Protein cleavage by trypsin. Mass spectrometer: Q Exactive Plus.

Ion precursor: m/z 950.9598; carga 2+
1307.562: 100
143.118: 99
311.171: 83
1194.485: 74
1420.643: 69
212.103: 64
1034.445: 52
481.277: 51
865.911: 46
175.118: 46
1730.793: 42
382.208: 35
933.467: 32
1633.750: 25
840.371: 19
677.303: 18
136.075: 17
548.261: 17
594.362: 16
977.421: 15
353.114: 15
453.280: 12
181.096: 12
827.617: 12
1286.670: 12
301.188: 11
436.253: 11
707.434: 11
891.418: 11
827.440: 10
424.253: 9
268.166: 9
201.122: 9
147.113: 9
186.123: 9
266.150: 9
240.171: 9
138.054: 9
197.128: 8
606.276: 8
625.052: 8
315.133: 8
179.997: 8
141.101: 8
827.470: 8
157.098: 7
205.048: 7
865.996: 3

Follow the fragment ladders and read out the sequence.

The 2+ precursor ion, m/z 950.9598, has neutral mass 1899.905 Da.

Series: y; read from: C-terminus; start: water plus a proton (19.018):
y1 175.118: +156.100 = R
y 548.261: +373.143 = an unresolved gap
y 677.303: +129.042 = E
y 840.371: +163.068 = Y
y 977.421: +137.050 = H
y 1034.445: +57.024 = G
y 1194.485: +160.040 = C(+57.02)
y 1307.562: +113.077 = L/I
y 1420.643: +113.081 = L/I
y 1633.750: +213.107 = a gap that fits G + R, or N + V (order open)
y 1730.793: +97.043 = P
The last y ion falls 170.12 short of MH+, which corresponds to L/I with the terminal +57.02

With a proton (1.007) as the starting point, the b ladder from the N-terminus reads:
b 268.166: +267.159 = an unresolved gap
b 382.208: +114.042 = N
b 481.277: +99.069 = V
b 594.362: +113.085 = L/I
b 707.434: +113.072 = L/I

These steps get as far as [Carbamidomethyl]-LPNVLLC[Carbamidomethyl]GHYE<373.143>R, leaving the gaps open. Leu and Ile weigh the same, so both are written L.

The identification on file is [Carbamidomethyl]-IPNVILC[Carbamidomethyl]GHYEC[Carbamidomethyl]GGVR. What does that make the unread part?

The gap of 373.143 is C[Carbamidomethyl]GGV, calculated 373.142.
Calculated mass 1899.908 Da; observed 1899.905 Da.

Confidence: high, 85%
Peak annotations:
136.075,immonium Y
143.118,a1
157.098,internal-GV
175.118,y1
212.103,internal-PN
240.171,a2
268.166,b2
311.171,internal-PNV
382.208,b3
424.253,internal-PNVI
453.280,a4
481.277,b4
548.261,y5
594.362,b5
677.303,y6
707.434,b6
840.371,y7
865.911,y15++
977.421,y8
1034.445,y9
1194.485,y10
1307.562,y11
1420.643,y12
1633.750,y14
1730.793,y15